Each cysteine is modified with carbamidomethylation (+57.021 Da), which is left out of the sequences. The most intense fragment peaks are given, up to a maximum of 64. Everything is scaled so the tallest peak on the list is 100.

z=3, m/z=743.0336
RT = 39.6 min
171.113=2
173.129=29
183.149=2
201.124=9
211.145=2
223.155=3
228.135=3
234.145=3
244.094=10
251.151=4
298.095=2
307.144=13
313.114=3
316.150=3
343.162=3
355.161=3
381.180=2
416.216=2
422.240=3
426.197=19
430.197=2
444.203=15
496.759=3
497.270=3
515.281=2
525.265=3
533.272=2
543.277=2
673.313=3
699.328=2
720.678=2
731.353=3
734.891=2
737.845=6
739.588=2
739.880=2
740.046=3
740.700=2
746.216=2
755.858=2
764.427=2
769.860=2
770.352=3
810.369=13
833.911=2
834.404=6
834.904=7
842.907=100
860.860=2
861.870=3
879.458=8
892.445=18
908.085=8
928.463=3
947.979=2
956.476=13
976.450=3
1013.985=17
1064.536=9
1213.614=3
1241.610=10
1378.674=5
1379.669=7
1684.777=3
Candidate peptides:
1. SLN[+0.9840]GAVPLGSNAREESSIHCK 90%
Mods: deamidation on N3; Molecular formula: C91H151N29O34S; Mass error: +4.1 ppm; Backbone bonds with an ion: 8 of 20; Measured neutral mass: 2226.079 Da; Order not fixed by the main ion series: S1-L2, G4-A5, P7-L8, G9-E15, S16-I18, C20-K21
Peak annotations:
- 307.144: y2 +CK
- 731.353: y6
- 737.845: y13^2
- 842.907: y15^2 +PL
- 956.476: y18^2 +GAV
- 1013.985: y19^2 +N[+0.9840]
- 201.124: b2 +SL
- 316.150: b3 +N[+0.9840]
- 444.203: b5 +GA
- 543.277: b6 +V
- 892.445: b18^2
- 833.911: y15-H2O^2
- 834.404: y15-NH3^2
- 355.161: b4-H2O
- 426.197: b5-H2O
- 525.265: b6-H2O
- 879.458: b10-H2O
- 1064.536: b12-H2O
- 173.129: a2
- 416.216: a5
- 515.281: a6
- 171.113: internal-AV
- 183.149: internal-PL-CO
- 211.145: internal-PL
- 223.155: internal-IH-CO
- 228.135: internal-GAV
- 244.094: internal-N[+0.9840]GA
- 251.151: internal-IH
- 298.095: internal-HC
- 343.162: internal-N[+0.9840]GAV
- 834.904: y15-NH3^2 iso1

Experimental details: Material from Homo sapiens was analysed. Sample conditions: strain: U2OS; treatment: untreated; time: 0 h; extract: His10-SUMO-2 conjugate purification (denaturing). Digestion of the proteins employed trypsin. Fragmentation | HCD.